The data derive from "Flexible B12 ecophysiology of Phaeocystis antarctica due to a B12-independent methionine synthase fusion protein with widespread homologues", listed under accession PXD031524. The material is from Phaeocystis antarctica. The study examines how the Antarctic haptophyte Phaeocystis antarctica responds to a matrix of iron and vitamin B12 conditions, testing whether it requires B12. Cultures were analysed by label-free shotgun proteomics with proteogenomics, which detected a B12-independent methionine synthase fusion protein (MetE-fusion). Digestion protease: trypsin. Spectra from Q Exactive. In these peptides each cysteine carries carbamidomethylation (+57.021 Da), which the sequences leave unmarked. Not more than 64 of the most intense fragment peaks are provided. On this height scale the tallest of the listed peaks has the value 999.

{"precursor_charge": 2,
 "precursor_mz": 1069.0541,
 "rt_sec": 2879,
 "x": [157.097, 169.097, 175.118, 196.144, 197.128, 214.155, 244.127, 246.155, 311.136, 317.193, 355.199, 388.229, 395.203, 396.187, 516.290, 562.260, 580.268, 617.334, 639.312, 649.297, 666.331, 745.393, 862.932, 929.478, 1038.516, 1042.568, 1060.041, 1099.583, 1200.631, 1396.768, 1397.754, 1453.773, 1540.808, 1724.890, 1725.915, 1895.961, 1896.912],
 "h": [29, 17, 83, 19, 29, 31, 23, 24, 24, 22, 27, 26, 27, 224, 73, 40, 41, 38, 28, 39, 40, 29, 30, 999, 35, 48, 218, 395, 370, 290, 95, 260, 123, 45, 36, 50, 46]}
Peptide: QLGGGPSSGPVTGLPSGATGAAAAR
Match probability: 99%
PTMs: none | Elemental formula: C89H149N29O32 | Calculated monoisotopic mass: 2136.0923 Da | Mass error: +0.6 ppm | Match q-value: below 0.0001 | Organism: Phaeocystis antarctica | Observed mass: 2136.094 Da | Residues whose order the peaks leave open: Q1-L2, P6-S7, G9-V11, P15-S16, G17-A18, G20-A21
Labelled peaks:
175.118  y(1)
197.128  PV internal
214.155  a(2)
246.155  y(2)
317.193  y(3)
355.199  GPVT internal
388.229  y(4)
395.203  b(5)-H2O
396.187  b(5)-NH3
516.290  y(6)
580.268  b(7)-NH3
617.334  y(7)
745.393  y(9)
929.478  y(11)
1038.516  b(12)
1042.568  y(12)
1060.041  p-H2O 2+
1099.583  y(13)
1200.631  y(14)
1453.773  y(17)
1540.808  y(18)
1724.890  y(20)
1895.961  y(23)